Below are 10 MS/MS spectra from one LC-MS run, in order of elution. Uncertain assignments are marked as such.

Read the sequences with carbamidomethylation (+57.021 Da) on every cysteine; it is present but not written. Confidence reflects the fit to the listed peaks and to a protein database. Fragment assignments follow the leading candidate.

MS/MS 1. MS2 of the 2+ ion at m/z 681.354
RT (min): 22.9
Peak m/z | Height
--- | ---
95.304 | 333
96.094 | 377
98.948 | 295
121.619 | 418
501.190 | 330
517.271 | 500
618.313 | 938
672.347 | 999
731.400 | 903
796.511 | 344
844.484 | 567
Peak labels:
672.347  parent-H2O 2+
618.313  y(7)
731.400  y(8)
844.484  y(9)
517.271  y(6)
501.190  b(6)-NH3
Proposed peptide: QSSGSALLTGNAGAK
Match confidence: 90%
Elemental formula: C55H96N18O22 | Explained intensity: 71% | Neutral mass: 1360.693 Da

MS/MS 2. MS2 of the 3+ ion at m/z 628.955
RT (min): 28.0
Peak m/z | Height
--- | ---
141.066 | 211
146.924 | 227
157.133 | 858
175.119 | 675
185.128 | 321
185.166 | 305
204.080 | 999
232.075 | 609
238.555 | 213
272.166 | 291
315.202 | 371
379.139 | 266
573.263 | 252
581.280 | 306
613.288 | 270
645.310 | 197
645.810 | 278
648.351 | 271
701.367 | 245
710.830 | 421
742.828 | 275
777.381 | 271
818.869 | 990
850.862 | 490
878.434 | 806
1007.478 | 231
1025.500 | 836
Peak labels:
818.869  y(14)-CH4SO 2+
157.133  a(2)
175.119  y(1)
850.862  y(14) 2+
710.830  y(12)-CH4SO 2+
185.128  b(2)
581.280  y(10)-CH4SO 2+
742.828  y(12) 2+
613.288  y(10) 2+
Proposed peptide: ALSEMQGVYCGNRPM[Oxidation]R
Match confidence: 50%
Other possibilities: ALSEM[Oxidation]QGVYCGNRPMR, 40%
Neutral mass: 1883.843 Da

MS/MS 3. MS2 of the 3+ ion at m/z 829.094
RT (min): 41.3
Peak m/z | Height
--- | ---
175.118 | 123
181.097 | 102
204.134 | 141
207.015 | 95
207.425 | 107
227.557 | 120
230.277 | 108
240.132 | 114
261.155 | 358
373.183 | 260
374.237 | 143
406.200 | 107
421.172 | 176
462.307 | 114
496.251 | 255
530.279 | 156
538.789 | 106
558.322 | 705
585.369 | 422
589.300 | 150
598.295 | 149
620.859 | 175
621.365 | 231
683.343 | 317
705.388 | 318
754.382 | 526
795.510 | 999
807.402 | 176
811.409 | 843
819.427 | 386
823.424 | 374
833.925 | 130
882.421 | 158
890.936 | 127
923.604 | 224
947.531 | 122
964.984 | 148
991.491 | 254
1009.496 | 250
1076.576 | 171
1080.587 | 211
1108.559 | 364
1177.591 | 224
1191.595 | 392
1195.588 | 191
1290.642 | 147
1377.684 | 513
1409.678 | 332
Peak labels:
811.409  b(9)
558.322  y(6)
754.382  b(8)
1377.684  y(13)
1191.595  y(11)
819.427  y(8)
823.424  parent-NH3 3+
1108.559  b(12)
261.155  y(3)
1409.678  b(15)
705.388  y(7)
683.343  b(7)
373.183  b(3)
496.251  b(11)-H2O 2+
991.491  b(11)-H2O
1009.496  b(11)
1177.591  b(13)-H2O
1195.588  b(13)
1076.576  y(10)
882.421  b(18)-NH3 2+
530.279  y(10)-NH3 2+
589.300  b(13)-H2O 2+
598.295  b(13) 2+
1290.642  y(12)
374.237  y(4)
204.134  y(2)
833.925  b(17) 2+
890.936  b(18) 2+
947.531  y(9)
240.132  int(PAA)
406.200  b(9) 2+
538.789  y(10) 2+
Proposed peptide: SERPAAAAGPTVSVDEKNFPSLGGK
Match confidence: 99%
Elemental formula: C107H173N31O37 | Explained intensity: 71% | Neutral mass: 2484.260 Da

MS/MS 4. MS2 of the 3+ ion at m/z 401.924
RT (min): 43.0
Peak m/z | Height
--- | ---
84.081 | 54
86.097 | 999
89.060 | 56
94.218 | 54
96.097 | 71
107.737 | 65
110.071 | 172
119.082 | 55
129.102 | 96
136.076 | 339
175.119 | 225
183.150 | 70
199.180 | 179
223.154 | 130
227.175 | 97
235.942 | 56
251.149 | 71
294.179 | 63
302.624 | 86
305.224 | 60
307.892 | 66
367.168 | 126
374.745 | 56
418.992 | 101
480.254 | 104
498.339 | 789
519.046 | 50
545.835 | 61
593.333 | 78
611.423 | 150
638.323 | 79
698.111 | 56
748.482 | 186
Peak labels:
86.097  imm L/I
498.339  y(4)
175.119  y(1)
748.482  y(6)
199.180  a(2)
110.071  imm H
611.423  y(5)
223.154  int(HI-CO)
480.254  int(LTQH)
227.175  b(2)
251.149  int(HI)
545.835  y(9) 2+
374.745  y(6) 2+
Proposed peptide: ILTQHIPILR
Match confidence: 99%
Elemental formula: C56H98N16O13 | Explained intensity: 66% | Neutral mass: 1202.750 Da

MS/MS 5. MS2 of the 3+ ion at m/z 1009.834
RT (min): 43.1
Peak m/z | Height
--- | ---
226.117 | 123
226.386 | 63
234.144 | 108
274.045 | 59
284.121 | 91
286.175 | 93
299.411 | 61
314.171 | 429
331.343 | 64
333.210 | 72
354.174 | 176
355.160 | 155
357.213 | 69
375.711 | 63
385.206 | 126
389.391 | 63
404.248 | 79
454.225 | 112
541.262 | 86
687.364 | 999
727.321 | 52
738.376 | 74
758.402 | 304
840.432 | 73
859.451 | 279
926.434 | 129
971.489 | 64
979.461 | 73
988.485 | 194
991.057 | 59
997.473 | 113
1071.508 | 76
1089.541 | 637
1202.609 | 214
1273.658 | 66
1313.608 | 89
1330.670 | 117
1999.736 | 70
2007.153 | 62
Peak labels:
687.364  y(7)
1089.541  y(11)
314.171  b(3)
758.402  y(8)
859.451  y(9)
1202.609  y(12)
988.485  y(10)
354.174  int(PQQ)
355.160  int(APGE)
385.206  b(4)
226.117  int(PQ)
1330.670  y(14)
454.225  int(PGEAV)
234.144  y(2)
286.175  a(3)
284.121  int(PGE)
1313.608  y(28)-NH3 2+
541.262  int(PGEAVS)
404.248  y(4)
738.376  b(7)
333.210  y(3)
357.213  a(4)
1273.658  y(13)
Proposed peptide: AEIAPQQTSAGGAQATNTGAITETAPGEAVSK
Match confidence: 90%
Elemental formula: C125H207N37O50 | Explained intensity: 80% | Neutral mass: 3026.480 Da

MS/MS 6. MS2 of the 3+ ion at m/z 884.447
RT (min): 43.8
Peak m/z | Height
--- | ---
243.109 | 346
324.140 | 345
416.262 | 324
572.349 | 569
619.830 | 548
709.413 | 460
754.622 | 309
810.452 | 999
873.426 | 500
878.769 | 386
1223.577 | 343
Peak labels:
810.452  y(8)
572.349  y(6)
619.830  y(13) 2+
709.413  y(7)
878.769  parent-NH3 3+
243.109  b(2)
416.262  y(4)
Proposed peptide: NQGLNHTYIVTGDSGNGLTHGVLAGR
Match confidence: 60%
Neutral mass: 2650.319 Da

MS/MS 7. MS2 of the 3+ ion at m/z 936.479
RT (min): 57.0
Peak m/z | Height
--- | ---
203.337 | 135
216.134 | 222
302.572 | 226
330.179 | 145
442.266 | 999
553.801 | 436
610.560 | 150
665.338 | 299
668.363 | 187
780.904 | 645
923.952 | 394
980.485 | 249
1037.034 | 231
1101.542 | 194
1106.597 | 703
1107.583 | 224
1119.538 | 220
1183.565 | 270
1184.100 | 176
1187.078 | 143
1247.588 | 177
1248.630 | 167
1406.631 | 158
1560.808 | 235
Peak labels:
442.266  y(4)
1106.597  y(10)
780.904  y(14) 2+
553.801  y(10) 2+
923.952  y(17) 2+
665.338  int(PNRAPE)
1183.565  b(21) 2+
980.485  y(18) 2+
1560.808  y(14)
1037.034  y(19) 2+
216.134  b(2)
1101.542  y(20) 2+
668.363  y(6)
330.179  b(3)
Proposed peptide: SKNLYELLGNDPELDPNRAPEPPTK
Match confidence: 90%
Elemental formula: C123H195N33O42 | Explained intensity: 75% | Neutral mass: 2806.415 Da

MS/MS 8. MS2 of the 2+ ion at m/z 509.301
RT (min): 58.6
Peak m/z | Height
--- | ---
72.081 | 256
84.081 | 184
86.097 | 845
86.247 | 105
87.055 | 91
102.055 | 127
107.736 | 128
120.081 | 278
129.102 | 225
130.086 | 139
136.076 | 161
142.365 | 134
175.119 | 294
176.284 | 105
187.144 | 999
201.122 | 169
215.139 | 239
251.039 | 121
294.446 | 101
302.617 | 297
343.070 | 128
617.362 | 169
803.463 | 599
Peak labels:
187.144  a(2)
86.097  imm L/I
803.463  y(7)
175.119  y(1)
72.081  imm V
215.139  b(2)
617.362  y(5)
201.122  int(LS)
Proposed peptide: TLSVDTLLR
Match confidence: 90%
Elemental formula: C44H80N12O15 | Explained intensity: 61% | Neutral mass: 1016.587 Da

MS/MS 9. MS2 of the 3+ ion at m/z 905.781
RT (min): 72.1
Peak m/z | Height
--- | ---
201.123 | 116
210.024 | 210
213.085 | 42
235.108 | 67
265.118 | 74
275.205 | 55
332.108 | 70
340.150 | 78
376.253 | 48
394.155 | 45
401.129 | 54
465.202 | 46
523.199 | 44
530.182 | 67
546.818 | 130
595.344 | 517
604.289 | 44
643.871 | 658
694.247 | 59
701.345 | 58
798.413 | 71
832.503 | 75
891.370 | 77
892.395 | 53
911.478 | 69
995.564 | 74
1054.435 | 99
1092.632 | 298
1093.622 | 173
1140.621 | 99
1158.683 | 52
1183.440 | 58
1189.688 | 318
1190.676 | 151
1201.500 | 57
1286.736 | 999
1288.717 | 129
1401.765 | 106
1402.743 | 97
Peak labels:
1286.736  y(11)
643.871  y(11) 2+
595.344  y(10) 2+
1189.688  y(10)
1092.632  y(9)
546.818  y(9) 2+
201.123  b(2)
1401.765  y(12)
1054.435  b(9)-H2O
891.370  b(8)-H2O
832.503  y(7)
265.118  int(TY)
995.564  y(8)
332.108  int(SDE)
235.108  int(SF)
701.345  int(PPYTLE)
1201.500  b(10)
275.205  y(2)
376.253  y(3)
213.085  int(DP)
Proposed peptide: LSDESFETYEIDPPPYTLEITKK
Match confidence: 90%
Elemental formula: C124H187N25O43 | Explained intensity: 71% | Neutral mass: 2714.321 Da

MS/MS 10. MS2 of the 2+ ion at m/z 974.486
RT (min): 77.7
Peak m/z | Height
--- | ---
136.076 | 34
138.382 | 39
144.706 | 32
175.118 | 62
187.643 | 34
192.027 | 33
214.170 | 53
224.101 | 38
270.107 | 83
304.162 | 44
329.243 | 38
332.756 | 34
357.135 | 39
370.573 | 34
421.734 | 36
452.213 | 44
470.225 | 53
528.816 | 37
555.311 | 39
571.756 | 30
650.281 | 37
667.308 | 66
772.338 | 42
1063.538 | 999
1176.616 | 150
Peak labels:
1063.538  y(9)
1176.616  y(10)
270.107  int(PGD)
667.308  y(5)
175.118  y(1)
470.225  int(PGDSL)
304.162  y(2)
772.338  b(8)
650.281  y(5)-NH3
Proposed peptide: TNSPGDSLIPISVSFEER
Match confidence: 90%
Elemental formula: C84H134N22O31 | Explained intensity: 72% | Neutral mass: 1946.957 Da

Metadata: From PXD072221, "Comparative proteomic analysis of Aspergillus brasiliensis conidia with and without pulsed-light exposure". The sample material stems from Aspergillus brasiliensis CBS 101740. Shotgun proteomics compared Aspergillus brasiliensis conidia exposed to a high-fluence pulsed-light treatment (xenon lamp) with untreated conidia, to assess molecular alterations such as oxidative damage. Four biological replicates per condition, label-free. Sample conditions: strain: CBS 101740; material: conidia; treatment: pulsed light; dose: 1.24 J/cm2. For digestion, trypsin was used. Spectra were acquired on Q Exactive HF.